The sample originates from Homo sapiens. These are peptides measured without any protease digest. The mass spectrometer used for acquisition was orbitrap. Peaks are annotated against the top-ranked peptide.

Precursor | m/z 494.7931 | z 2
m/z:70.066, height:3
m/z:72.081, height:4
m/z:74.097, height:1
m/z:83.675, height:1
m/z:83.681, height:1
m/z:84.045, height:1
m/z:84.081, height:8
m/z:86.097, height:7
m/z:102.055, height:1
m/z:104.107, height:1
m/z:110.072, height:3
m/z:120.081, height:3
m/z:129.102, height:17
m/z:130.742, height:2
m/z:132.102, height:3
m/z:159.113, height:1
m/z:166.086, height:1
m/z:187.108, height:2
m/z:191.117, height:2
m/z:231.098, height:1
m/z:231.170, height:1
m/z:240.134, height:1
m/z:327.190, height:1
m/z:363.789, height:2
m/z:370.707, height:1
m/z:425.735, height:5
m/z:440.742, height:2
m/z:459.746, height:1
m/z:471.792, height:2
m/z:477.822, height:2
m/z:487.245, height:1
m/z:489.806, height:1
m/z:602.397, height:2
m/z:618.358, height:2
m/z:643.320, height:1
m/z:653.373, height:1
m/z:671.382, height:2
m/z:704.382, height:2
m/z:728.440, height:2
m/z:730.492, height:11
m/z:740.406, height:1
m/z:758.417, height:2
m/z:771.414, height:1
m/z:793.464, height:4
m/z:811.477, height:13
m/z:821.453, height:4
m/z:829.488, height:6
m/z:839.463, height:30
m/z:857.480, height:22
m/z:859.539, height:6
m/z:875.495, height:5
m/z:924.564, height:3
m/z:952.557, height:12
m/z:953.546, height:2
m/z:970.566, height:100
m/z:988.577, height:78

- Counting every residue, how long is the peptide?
  It contains 8 residues.

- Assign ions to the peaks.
  132.102 y1 +L, 231.170 y2 +V, 602.397 y5 +RKS, 730.492 y6 +K, 859.539 y7 +E, 671.382 b5, 758.417 b6 +S, 857.480 b7 +V, 653.373 b5-18, 327.190 b5-18(2+), 740.406 b6-18, 370.707 b6-18(2+), 102.055 a1, 231.098 a2, 829.488 a7, 988.577 precursor, 72.081 immonium V, 84.045 immonium E-18, 84.081 immonium K-17, 86.097 immonium L/I

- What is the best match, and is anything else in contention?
  1. EEKRKSVL, probability 0.99

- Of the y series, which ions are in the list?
  y1, y2, y5, y6 and y7.